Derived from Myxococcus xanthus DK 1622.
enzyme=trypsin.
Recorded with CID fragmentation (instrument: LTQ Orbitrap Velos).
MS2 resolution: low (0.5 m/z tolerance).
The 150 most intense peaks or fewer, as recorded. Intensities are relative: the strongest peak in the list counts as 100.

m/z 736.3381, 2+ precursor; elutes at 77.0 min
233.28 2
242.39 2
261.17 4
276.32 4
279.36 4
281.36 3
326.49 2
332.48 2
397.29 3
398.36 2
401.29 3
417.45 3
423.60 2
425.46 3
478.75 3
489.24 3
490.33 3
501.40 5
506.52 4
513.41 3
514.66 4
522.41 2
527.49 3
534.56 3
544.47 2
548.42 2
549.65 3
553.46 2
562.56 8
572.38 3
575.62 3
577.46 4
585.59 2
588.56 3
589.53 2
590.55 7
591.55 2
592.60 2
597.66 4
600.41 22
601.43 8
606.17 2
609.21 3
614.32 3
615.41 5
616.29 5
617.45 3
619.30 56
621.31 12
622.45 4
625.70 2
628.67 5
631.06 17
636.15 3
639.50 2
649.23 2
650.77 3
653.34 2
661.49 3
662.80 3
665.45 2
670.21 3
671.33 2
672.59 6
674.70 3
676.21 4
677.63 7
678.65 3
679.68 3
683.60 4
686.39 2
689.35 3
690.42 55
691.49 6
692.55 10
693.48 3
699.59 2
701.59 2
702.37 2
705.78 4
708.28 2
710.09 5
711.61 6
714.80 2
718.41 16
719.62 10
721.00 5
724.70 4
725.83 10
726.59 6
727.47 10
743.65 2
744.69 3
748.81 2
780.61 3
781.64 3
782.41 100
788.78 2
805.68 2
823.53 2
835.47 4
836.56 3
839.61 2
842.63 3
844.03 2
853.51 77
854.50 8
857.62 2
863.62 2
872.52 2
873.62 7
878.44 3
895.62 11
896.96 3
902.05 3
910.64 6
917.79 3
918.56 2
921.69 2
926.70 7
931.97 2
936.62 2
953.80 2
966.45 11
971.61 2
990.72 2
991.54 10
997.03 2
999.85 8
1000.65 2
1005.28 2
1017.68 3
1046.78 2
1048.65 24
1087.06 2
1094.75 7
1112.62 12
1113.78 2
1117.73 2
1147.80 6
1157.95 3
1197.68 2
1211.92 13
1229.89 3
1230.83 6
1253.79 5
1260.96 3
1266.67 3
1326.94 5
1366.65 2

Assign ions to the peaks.
562.56 = y6; 619.30 = y7 +G; 782.41 = y8 +Y; 895.62 = y9 +L; 966.45 = y10 +A; 577.46 = b5; 690.42 = b6 +L; 853.51 = b7 +Y; 910.64 = b8 +G; 1366.65 = b13; 261.17 = b2-H2O; 489.24 = b4-NH3; 835.47 = b7-H2O; 727.47 = parent-H2O++; 691.49 = b6 isotope; 854.50 = b7 isotope

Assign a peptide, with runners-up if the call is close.
YDVQALYGGNGDLS
Confidence: high

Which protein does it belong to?
TonB-dependent transporter Oar (oar, P38370), residues 633 to 646 (other genes whose proteins hold it: 1).

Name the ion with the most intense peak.
m/z 782.41: y8, the last 8 residues (YGGNGDLS), charge 1+.